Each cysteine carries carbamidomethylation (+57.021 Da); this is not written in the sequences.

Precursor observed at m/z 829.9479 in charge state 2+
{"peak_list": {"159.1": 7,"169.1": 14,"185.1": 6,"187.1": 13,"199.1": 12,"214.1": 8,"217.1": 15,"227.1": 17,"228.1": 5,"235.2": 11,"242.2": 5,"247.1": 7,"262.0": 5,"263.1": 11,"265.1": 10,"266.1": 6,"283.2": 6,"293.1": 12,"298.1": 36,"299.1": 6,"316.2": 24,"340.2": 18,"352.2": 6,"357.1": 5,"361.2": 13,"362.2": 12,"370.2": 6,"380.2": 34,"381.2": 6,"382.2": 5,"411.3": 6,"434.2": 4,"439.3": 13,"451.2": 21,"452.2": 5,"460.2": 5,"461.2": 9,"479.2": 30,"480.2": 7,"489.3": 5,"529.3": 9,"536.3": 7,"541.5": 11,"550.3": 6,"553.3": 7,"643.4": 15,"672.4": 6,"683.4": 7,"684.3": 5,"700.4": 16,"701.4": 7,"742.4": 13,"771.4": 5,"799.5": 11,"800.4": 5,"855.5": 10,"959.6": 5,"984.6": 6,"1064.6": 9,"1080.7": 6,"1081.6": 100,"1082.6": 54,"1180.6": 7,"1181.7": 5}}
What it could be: {"VSEYVPEIVNFVQK(+8)": 0.99}
PTMs: a heavy SILAC label on K14
Precursor error: +0.3 ppm
Bond coverage: 11 of 13
Species: Homo sapiens
Precursor neutral mass: 1657.881 Da
Order taken from the database: V1-S2, Q13-K14
Fragment annotation:
y2: 283.2
y3: 382.2
y4: 529.3
y5: 643.4
y6: 742.4
y7: 855.5
y8: 984.6
y9: 1081.6
y9++: 541.5
y10: 1180.6
y11++: 672.4
b2: 187.1
b3: 316.2
b4: 479.2
y2-H2O: 265.1
y9-NH3: 1064.6
b2-H2O: 169.1
b3-H2O: 298.1
b4-H2O: 461.2
a2: 159.1
a4: 451.2
a5: 550.3
b4 isotope: 480.2
y9 isotope: 1082.6
y10 isotope: 1181.7

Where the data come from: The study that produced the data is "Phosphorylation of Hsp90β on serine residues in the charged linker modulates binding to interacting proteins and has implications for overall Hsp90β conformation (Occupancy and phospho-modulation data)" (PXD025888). The biological material was derived from Homo sapiens. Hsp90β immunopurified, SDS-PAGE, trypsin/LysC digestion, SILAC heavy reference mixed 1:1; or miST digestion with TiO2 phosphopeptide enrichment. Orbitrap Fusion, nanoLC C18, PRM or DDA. The experiment used Orbitrap Fusion as its mass spectrometer. Low-resolution MS/MS; allow 0.5 m/z on fragment masses.